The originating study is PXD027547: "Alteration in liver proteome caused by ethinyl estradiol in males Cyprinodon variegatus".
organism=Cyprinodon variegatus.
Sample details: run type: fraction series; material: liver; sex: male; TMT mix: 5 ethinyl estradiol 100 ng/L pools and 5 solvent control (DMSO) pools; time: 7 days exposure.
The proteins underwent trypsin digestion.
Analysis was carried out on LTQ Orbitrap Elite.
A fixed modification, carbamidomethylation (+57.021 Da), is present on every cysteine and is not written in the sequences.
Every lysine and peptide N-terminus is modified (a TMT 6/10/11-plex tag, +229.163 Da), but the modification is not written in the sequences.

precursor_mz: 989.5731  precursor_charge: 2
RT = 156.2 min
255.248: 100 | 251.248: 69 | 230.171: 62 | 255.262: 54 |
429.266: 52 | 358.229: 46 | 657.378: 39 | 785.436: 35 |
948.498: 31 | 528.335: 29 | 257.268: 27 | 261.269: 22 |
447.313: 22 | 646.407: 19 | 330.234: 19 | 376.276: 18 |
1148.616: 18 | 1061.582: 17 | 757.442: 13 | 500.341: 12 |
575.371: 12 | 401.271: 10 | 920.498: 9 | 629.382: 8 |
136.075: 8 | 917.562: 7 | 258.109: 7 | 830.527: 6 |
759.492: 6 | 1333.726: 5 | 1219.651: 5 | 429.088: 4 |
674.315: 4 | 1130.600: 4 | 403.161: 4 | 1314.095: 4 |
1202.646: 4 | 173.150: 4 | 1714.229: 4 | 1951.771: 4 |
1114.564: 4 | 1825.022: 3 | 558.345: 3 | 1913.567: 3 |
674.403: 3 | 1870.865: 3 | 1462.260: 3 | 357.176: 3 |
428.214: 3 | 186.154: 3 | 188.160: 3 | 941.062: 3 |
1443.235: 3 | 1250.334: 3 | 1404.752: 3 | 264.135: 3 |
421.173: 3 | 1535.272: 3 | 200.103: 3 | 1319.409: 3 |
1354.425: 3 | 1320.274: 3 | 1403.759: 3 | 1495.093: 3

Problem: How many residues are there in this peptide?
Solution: Number of residues: 14.

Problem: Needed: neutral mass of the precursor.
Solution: 1977.132 Da, i.e. (m/z − 1.00728) × 2.

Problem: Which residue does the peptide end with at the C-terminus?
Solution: Lysine (K)

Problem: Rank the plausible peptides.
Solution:
- QAVEQYLSAIAQAK [0.99]

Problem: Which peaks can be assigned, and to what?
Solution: 230.171 tag ion | 429.266 b2 | 358.229 b1 | 657.378 b4 | 785.436 b5 | 948.498 b6 | 528.335 b3 | 447.313 y2 | 646.407 y4 | 330.234 a1 | 376.276 y1 | 1148.616 b8 | 1061.582 b7 | 757.442 a5 | 500.341 a3 | 575.371 y3 | 401.271 a2 | 920.498 a6 | 629.382 y4-NH3 | 136.075 imm(Y) | 917.562 y7 | 258.109 EQ internal | 830.527 y6 | 759.492 y5 | 1219.651 b9 | 1130.600 b8-H2O | 403.161 EQY-H2O internal | 558.345 y3-NH3 | 357.176 VEQ internal | 428.214 AVEQ internal | 421.173 EQY internal | 200.103 AQ internal

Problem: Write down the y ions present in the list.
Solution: y1, y2, y3, y4, y5, y6 and y7.